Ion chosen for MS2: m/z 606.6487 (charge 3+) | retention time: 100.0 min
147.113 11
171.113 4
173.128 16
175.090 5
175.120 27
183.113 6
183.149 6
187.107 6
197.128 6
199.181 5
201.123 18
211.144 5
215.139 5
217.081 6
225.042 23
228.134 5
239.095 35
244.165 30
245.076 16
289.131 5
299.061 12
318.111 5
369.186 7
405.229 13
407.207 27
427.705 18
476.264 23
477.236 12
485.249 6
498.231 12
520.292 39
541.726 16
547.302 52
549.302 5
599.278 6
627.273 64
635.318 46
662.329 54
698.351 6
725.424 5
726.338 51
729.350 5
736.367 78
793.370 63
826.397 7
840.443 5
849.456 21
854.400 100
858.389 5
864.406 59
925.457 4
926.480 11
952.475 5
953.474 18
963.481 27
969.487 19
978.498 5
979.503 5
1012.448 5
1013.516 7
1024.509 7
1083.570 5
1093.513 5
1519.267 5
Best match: KKEPLEDELTDIMTR 50% or KKEPLEDELTDLMTR 50%
Assignments under the best match: 175.12 is y1, 407.21 is y3, 485.25 is b8^2+, 520.29 is y4, 635.32 is y5, 725.42 is b6, 736.37 is y6, 840.44 is b7, 849.46 is y7, 952.48 is b8-NH3, 969.49 is b8, 978.50 is y8, 979.50 is y8 isotope, 1093.51 is y9
Probable second peptide in the scan: RPDEEVQVAMDAAVMR, 3+, precursor 606.29. Ions: 369.19 is b3, 405.23 is y3, 476.26 is y4, 498.23 is b4, 547.30 is y5, 627.27 is b5, 662.33 is y6, 726.34 is b6, 793.37 is y7, 854.40 is b7, 864.41 is y8, 953.47 is b8, 963.48 is y9, 1024.51 is b9

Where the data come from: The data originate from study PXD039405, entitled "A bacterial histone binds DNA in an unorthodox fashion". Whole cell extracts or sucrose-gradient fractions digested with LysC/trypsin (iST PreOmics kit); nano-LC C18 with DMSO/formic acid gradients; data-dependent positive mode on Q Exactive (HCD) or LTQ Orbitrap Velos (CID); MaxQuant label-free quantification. Recorded for this sample: organism: Bdellovibrio bacteriovorus; material: cells; extract: whole cell extract; method: Q Exactive, HCD, 120 min gradient. Peptides were produced with trypsin as the protease. Fragment ions were generated by HCD.